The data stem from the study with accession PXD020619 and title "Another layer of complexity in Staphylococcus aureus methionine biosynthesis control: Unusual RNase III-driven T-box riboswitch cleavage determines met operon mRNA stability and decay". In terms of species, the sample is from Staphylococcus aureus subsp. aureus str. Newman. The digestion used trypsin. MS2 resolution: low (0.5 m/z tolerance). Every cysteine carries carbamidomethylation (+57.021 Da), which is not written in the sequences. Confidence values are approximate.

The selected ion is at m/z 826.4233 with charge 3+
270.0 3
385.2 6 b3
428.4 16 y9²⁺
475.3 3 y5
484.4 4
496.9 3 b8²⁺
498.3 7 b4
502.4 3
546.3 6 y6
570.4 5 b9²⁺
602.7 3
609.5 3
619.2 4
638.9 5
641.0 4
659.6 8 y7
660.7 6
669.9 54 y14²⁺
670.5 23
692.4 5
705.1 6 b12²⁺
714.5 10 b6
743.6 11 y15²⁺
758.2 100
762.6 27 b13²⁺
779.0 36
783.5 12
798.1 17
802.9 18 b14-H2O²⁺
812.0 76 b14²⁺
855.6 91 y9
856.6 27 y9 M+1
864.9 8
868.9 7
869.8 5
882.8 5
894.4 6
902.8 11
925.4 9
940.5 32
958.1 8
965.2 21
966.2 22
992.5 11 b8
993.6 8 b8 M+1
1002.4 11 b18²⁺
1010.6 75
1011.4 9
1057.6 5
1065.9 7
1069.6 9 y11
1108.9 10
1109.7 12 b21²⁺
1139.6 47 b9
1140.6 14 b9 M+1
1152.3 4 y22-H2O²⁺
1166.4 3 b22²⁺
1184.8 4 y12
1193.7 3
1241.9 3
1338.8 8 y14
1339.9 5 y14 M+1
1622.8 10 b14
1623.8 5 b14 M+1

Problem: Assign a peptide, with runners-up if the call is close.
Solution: RDLLSEYDFPGDDVPVIAGSALK
P(correct): 99%

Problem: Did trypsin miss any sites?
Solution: Missed sites: 1, after R1.

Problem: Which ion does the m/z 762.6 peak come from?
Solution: The peak at m/z 762.6 belongs to b13²⁺, i.e. the first 13 residues (RDLLSEYDFPGDD), charge 2+.

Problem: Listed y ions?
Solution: y5, y6, y7, y9, y11, y12, y14 and y15.